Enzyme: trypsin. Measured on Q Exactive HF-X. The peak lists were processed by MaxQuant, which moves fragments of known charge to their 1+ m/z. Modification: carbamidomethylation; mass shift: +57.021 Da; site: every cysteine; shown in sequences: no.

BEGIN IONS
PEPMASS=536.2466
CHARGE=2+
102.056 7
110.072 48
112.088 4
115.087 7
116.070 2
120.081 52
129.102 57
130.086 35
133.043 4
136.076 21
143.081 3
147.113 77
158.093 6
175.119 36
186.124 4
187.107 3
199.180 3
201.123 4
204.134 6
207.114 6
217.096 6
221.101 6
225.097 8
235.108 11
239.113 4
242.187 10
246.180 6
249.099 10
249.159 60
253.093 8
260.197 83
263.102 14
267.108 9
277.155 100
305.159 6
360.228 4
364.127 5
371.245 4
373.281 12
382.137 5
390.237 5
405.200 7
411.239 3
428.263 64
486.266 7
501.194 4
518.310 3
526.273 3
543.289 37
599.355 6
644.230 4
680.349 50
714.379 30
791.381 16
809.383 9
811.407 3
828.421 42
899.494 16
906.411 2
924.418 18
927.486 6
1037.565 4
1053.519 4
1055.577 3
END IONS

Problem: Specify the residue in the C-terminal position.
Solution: That is arginine (R).

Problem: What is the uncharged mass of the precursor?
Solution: 1070.479 Da, the result of (m/z minus 1.00728) times 2.

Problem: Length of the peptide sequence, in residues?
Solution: The peptide is 9 residues long.

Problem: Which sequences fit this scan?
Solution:
- FDEHDGPVR (prob. 0.99)

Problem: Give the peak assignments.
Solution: 175.119 = y_1+, 371.245 = y_3+, 428.263 = y_4+, 543.289 = y_5+, 680.349 = y_6+, 809.383 = y_7+, 405.200 = y_7++, 924.418 = y_8+, 263.102 = b_2+, 644.230 = b_5+, 158.093 = y_1-NH3+, 411.239 = y_4-NH3+, 791.381 = y_7-H2O+, 906.411 = y_8-H2O+, 235.108 = a_2+, 364.127 = internal-DEH-H2O, 382.137 = internal-DEH, 102.056 = immonium E, 110.072 = immonium H, 112.088 = immonium R-NH3, 120.081 = immonium F

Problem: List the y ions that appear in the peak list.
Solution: y1, y3, y4, y5, y6, y7 and y8.